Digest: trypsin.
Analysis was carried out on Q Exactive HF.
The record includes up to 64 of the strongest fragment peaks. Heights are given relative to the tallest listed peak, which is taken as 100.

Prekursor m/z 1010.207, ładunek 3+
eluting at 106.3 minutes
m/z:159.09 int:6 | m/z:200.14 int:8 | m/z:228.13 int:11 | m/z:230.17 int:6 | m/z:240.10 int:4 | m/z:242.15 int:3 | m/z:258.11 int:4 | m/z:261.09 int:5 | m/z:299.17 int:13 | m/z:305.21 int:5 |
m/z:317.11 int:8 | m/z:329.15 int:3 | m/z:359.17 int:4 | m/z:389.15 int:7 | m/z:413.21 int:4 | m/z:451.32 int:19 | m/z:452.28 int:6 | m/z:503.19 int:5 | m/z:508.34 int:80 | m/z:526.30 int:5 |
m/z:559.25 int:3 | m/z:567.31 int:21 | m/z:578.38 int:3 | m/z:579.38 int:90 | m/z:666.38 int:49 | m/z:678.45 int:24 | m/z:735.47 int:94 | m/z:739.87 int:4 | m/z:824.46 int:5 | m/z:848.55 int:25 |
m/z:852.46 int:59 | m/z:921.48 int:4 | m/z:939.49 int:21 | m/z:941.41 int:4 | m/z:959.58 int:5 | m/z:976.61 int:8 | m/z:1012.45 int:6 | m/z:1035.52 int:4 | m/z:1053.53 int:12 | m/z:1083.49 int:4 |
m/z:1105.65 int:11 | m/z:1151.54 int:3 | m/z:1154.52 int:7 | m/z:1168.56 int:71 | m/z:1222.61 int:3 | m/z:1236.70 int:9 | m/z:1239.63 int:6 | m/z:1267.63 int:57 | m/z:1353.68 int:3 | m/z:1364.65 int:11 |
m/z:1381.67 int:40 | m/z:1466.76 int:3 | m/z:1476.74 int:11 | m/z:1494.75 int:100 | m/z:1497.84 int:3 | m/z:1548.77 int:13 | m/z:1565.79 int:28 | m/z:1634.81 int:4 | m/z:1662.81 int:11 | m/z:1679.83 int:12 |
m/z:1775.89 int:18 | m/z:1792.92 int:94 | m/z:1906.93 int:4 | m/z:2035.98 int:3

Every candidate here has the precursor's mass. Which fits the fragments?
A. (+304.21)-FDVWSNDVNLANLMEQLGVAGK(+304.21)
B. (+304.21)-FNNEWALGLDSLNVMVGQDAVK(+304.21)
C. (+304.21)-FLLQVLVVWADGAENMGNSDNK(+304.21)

A, namely (+304.21)-FDVWSNDVNLANLMEQLGVAGK(+304.21).

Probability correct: 0.99
Identified fragments:
  159.09 W immonium
  200.14 internal-NL-CO
  228.13 internal-NL
  240.10 internal-EQ-H2O
  242.15 internal-QL
  258.11 internal-EQ
  261.09 internal-ME
  299.17 internal-NLA
  305.21 intact tag
  317.11 internal-SND
  329.15 internal-NDV
  359.17 internal-NLM
  389.15 internal-MEQ
  413.21 internal-NLAN
  451.32 y(1)+
  452.28 b(1)+
  503.19 internal-WSND
  508.34 y(2)+
  567.31 b(2)+
  579.38 y(3)+
  666.38 b(3)+
  678.45 y(4)+
  735.47 y(5)+
  824.46 a(4)+
  848.55 y(6)+
  852.46 b(4)+
  921.48 b(5)-H2O+
  939.49 b(5)+
  959.58 y(7)-NH3+
  976.61 y(7)+
  1035.52 b(6)-H2O+
  1053.53 b(6)+
  1105.65 y(8)+
  1151.54 b(7)-NH3+
  1168.56 b(7)+
  1236.70 y(9)+
  1239.63 a(8)+
  1267.63 b(8)+
  1353.68 a(9)+
  1364.65 b(9)-NH3+
  1381.67 b(9)+
  1466.76 a(10)+
  1476.74 b(10)-H2O+
  1494.75 b(10)+
  1548.77 b(11)-NH3+
  1565.79 b(11)+
  1662.81 b(12)-NH3+
  1679.83 b(12)+
  1775.89 b(13)-NH3+
  1792.92 b(13)+
  1906.93 b(14)-NH3+
  2035.98 b(15)-NH3+